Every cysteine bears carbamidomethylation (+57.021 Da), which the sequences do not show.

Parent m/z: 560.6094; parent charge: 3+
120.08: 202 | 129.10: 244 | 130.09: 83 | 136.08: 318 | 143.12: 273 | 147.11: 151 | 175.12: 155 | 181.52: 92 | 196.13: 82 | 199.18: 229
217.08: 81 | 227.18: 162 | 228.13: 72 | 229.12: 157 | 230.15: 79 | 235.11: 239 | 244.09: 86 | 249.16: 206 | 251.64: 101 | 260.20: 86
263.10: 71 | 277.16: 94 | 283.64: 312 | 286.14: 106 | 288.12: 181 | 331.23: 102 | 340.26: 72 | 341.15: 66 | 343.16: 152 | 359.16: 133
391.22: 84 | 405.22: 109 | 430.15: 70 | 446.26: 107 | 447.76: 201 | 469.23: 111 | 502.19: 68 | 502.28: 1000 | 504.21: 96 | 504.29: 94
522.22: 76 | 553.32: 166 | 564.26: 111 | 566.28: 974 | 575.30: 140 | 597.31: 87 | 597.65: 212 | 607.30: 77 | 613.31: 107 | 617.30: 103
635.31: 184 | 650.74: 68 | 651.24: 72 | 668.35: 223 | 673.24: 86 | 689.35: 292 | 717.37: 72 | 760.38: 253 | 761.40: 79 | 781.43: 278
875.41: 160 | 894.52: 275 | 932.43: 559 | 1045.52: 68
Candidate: YLSEAALGDANEDAIK
Probability: 99%
Alternative assignments: none
Chemical formula: C72H114N18O28
Error: +0.8 ppm
Explained intensity: 34%
Bonds covered: 12 of 15
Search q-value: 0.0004
Precursor neutral mass: 1678.806 Da
Stretches of unproven order: Y1-L2, S3-A5
Peak identities: 147.11 -> y1+; 260.20 -> y2+; 331.23 -> y3+; 446.26 -> y4+; 575.30 -> y5+; 689.35 -> y6+; 760.38 -> y7+; 875.41 -> y8+; 932.43 -> y9+; 1045.52 -> y10+; 277.16 -> b2+; 564.26 -> b5+; 635.31 -> b6+; 129.10 -> y1-H2O+; 130.09 -> y1-NH3+; 617.30 -> b6-H2O+; 249.16 -> a2+; 244.09 -> internal GDA; 286.14 -> internal LGD; 288.12 -> internal SEA; 359.16 -> internal SEAA; 136.08 -> imm Y
Likely co-fragmented peptide: LLILDHIQR, 2+, precursor 560.85. Ions: 175.12 -> y1+; 227.18 -> b2+; 340.26 -> b3+; 553.32 -> y4+; 668.35 -> y5+; 781.43 -> y6+; 894.52 -> y7+

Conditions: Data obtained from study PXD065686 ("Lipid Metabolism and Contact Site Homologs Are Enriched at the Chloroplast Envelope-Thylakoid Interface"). The biological source of the sample is Lathyrus oleraceus. Sample details: material: chloroplast membrane fraction; extract: sucrose gradient membrane fraction, in-gel tryptic digest. enzyme=trypsin. Spectra from Orbitrap Eclipse.